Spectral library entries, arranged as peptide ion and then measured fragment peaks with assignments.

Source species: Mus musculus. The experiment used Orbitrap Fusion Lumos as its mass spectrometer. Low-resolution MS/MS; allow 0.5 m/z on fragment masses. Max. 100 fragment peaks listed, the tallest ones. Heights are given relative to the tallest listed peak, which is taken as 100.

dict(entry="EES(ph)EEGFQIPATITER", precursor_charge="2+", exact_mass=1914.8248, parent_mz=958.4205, peaks=[
    (787.48, 100, "y7"),
    (136.05, 97),
    (788.53, 31, "y7 isotope"),
    (175.15, 29, "y1"),
    (458.26, 28),
    (900.60, 27, "y8"),
    (439.15, 24),
    (1028.61, 22, "y9"),
    (199.09, 20),
    (1232.72, 20, "y11"),
    (310.16, 19),
    (227.07, 17),
    (607.15, 16),
    (568.17, 16),
    (348.16, 15),
    (328.14, 15, "b3-H3PO4"),
    (270.14, 15),
    (625.30, 14),
    (312.25, 14),
    (261.18, 14),
    (330.21, 14),
    (147.12, 14),
    (187.10, 14),
    (129.19, 13),
    (428.15, 13),
    (152.09, 13),
    (169.11, 12),
    (411.19, 12),
    (626.34, 12),
    (507.79, 12),
    (366.16, 11),
    (137.04, 11),
    (272.15, 11),
    (440.12, 11),
    (385.13, 11),
    (611.35, 11),
    (429.20, 11),
    (276.23, 11),
    (1233.63, 11, "y11 isotope"),
    (262.11, 10),
    (550.28, 10),
    (775.39, 10),
    (394.19, 10),
    (244.16, 10),
    (213.13, 10),
    (405.20, 10, "y3"),
    (201.09, 10),
    (311.15, 10),
    (167.08, 10),
    (501.20, 10),
    (226.10, 9),
    (171.08, 9),
    (770.42, 9, "y7-NH3"),
    (744.42, 9),
    (130.06, 9),
    (901.57, 9, "y8 isotope"),
    (197.13, 9),
    (298.13, 9),
    (185.15, 9),
    (231.14, 9, "a2"),
    (514.23, 9),
    (408.17, 9, "b3-H2O"),
    (365.19, 9),
    (316.14, 8),
    (518.36, 8, "y4"),
    (258.13, 8),
    (619.47, 8, "y5"),
    (468.19, 8),
    (252.15, 8),
    (241.12, 8, "b2-H2O"),
    (355.17, 8),
    (821.17, 8),
    (395.16, 8),
    (367.17, 8),
    (342.22, 8),
    (643.42, 8),
    (780.49, 8),
    (690.35, 8, "y6"),
    (769.27, 8),
    (181.05, 8),
    (306.13, 8),
    (215.15, 8),
    (259.17, 8, "b2"),
    (496.25, 8),
    (421.11, 8),
    (288.23, 8),
    (325.29, 8),
    (660.37, 8),
    (333.12, 7),
    (556.25, 7),
    (157.06, 7, "y1-H2O"),
    (431.22, 7),
    (860.51, 7),
    (1175.73, 7, "y10"),
    (540.40, 7),
    (349.20, 7),
    (361.23, 7),
    (284.19, 7),
    (300.21, 7),
    (715.70, 7)
])
Posterior probability: 0.99

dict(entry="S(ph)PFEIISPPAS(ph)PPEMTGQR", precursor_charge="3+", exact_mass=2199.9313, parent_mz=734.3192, peaks=[
    (136.06, 100),
    (314.14, 45, "b3-H3PO4"),
    (626.03, 42, "y11++"),
    (625.29, 38),
    (428.10, 28),
    (818.40, 28, "y7"),
    (508.10, 25),
    (409.90, 22, "y7++"),
    (819.41, 22),
    (1152.59, 19, "y11-H3PO4"),
    (443.22, 19, "b4-H3PO4 or y4-H2O"),
    (1153.64, 16, "y11-H3PO4 isotope"),
    (335.17, 16),
    (334.16, 16),
    (481.87, 15),
    (492.72, 14, "y9-H3PO4++"),
    (556.34, 13, "b5-H3PO4"),
    (915.41, 12, "y8"),
    (330.13, 11),
    (315.19, 11),
    (580.55, 11),
    (458.81, 11),
    (1055.57, 11, "y10-H3PO4"),
    (669.37, 11, "b6-H3PO4"),
    (458.11, 10),
    (316.15, 10),
    (405.12, 10),
    (306.13, 10),
    (962.58, 10),
    (120.22, 9, "F immonium"),
    (412.19, 9, "b3"),
    (167.07, 9, "b2-H3PO4"),
    (675.26, 9),
    (215.15, 9),
    (1056.45, 9, "y10-H3PO4 isotope"),
    (404.24, 9),
    (626.80, 8),
    (139.07, 8),
    (137.08, 8),
    (592.34, 8, "y5"),
    (288.09, 8),
    (541.26, 8, "b4"),
    (721.38, 8, "y6"),
    (312.08, 7),
    (157.04, 7),
    (243.07, 7),
    (681.16, 7),
    (1154.69, 7),
    (261.17, 7),
    (474.19, 7),
    (429.13, 7),
    (509.11, 6),
    (916.49, 6, "y8 isotope"),
    (199.12, 6),
    (616.47, 6),
    (847.75, 6),
    (1249.58, 6, "y12-H3PO4"),
    (577.33, 6),
    (374.18, 6),
    (444.24, 6),
    (760.29, 6),
    (738.43, 6),
    (264.09, 6),
    (175.08, 6, "y1"),
    (593.45, 6),
    (277.07, 6),
    (594.35, 6),
    (757.42, 6),
    (201.13, 5),
    (411.12, 5),
    (756.46, 5),
    (645.39, 5),
    (227.04, 5),
    (195.14, 5),
    (536.45, 5),
    (372.21, 5),
    (461.19, 5, "y4"),
    (1250.66, 5),
    (286.13, 5, "y2-NH3"),
    (539.25, 5),
    (636.51, 5),
    (307.10, 5),
    (820.40, 5),
    (528.31, 5, "y10-H3PO4++"),
    (984.47, 5, "y9-H3PO4"),
    (415.21, 5),
    (557.24, 5, "b5-H3PO4 isotope"),
    (624.40, 4),
    (717.49, 4),
    (581.72, 4),
    (475.20, 4),
    (159.05, 4),
    (169.04, 4),
    (833.58, 4),
    (674.41, 4, "y12++"),
    (296.10, 4),
    (173.13, 4),
    (217.10, 4),
    (829.53, 4),
    (187.12, 4)
])
Posterior probability: 0.99